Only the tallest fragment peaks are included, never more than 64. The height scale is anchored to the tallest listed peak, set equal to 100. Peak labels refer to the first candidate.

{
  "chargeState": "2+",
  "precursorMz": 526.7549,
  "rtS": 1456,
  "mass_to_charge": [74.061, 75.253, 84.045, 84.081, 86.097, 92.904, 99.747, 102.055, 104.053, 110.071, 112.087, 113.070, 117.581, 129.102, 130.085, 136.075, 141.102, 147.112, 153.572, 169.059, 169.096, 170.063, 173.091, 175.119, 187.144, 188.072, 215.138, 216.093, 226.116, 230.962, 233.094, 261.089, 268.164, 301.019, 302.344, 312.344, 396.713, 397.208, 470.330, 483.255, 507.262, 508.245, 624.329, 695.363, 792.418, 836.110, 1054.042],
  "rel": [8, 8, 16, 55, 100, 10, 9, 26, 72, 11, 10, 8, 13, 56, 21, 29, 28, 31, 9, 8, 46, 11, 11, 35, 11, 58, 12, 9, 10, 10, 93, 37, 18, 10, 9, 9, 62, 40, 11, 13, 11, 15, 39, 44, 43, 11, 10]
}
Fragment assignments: 147.112 is y1, 397.208 is y3, 624.329 is y5, 695.363 is y6, 792.418 is y7, 396.713 is y7++, 261.089 is b2, 129.102 is y1-H2O, 130.085 is y1-NH3, 507.262 is y4-H2O, 508.245 is y4-NH3, 233.094 is a2, 141.102 is int(PA-CO), 169.096 is int(PA), 268.164 is int(PAV), 483.255 is int(PAVQS), 84.045 is immonium E-H2O, 84.081 is immonium K-NH3, 102.055 is immonium E, 104.053 is immonium M, 136.075 is immonium Y
Best hit: MEPAVQSYK
Reliability: secure
Modifications: none
Elemental formula: C46H73N11O15S
Monoisotopic mass: 1051.5008 Da
Backbone bonds with an ion: 5 of 8
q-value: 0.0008
From protein: Uncharacterized protein (NITMOv2_4861, A0A0K2GK44)
Residues: 214-222

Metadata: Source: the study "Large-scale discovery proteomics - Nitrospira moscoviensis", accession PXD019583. The material is from Nitrospira moscoviensis. Experimental condition: run type: fraction series; strain: M-1; genome: NZ_CP011801.1; material: cells; medium: NOB mineral salts medium with nitrite; setting: membrane bioreactor, steady state; extract: soluble protein fraction, high pH reversed-phase fractionated; fraction: high pH fraction 2. Enzyme used for proteolysis: trypsin. Acquisition instrument: Q Exactive.